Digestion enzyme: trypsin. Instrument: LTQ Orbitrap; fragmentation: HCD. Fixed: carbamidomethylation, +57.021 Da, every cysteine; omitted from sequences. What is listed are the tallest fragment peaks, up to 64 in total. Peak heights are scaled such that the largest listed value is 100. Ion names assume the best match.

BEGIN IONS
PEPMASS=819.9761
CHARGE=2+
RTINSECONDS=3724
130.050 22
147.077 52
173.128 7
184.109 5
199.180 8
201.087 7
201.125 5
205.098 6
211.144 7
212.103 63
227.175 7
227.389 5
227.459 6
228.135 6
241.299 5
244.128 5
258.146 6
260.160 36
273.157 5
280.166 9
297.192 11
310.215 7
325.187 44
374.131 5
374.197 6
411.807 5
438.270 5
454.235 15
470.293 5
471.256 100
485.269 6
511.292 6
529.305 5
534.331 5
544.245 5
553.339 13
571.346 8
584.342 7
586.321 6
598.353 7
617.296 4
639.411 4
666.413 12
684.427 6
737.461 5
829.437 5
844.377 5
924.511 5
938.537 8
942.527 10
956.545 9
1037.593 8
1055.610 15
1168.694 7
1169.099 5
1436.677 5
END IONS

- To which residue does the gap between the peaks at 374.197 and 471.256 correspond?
  With a residue mass of 97.053, proline (P) matches the gap of 97.059.

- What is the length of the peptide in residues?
  Residues: 17.

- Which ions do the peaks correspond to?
  y1 +Q = 147.08, y2 +I = 260.16, y3 +N = 374.20, y4 +P = 471.26, y5 +L = 584.34, b2 +LL = 227.18, b5 +SGV = 470.29, b6 +T = 571.35, b7 +I = 684.43, b11 = 956.55, b12 +V = 1055.61, b13 +L = 1168.69, y1-NH3 = 130.05, y4-NH3 = 454.24, b6-H2O = 553.34, b7-H2O = 666.41, b8-H2O = 737.46, b11-H2O = 938.54, b12-H2O = 1037.59, a2 = 199.18, int. LS-CO = 173.13, int. PN-CO = 184.11, int. LS = 201.13, int. LP = 211.14, int. PN = 212.10, int. NI = 228.14, int. SGV = 244.13, int. LSG = 258.15, int. VLP = 310.22, int. LPN = 325.19, int. LPNI = 438.27

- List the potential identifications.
  LLSGVTIASGGVLPNIQ 99%

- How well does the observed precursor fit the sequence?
  m/z calculated: 819.9749. Resulting error: +1.5 ppm.

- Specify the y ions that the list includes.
  y1, y2, y3, y4 and y5.

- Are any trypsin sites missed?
  No missed sites.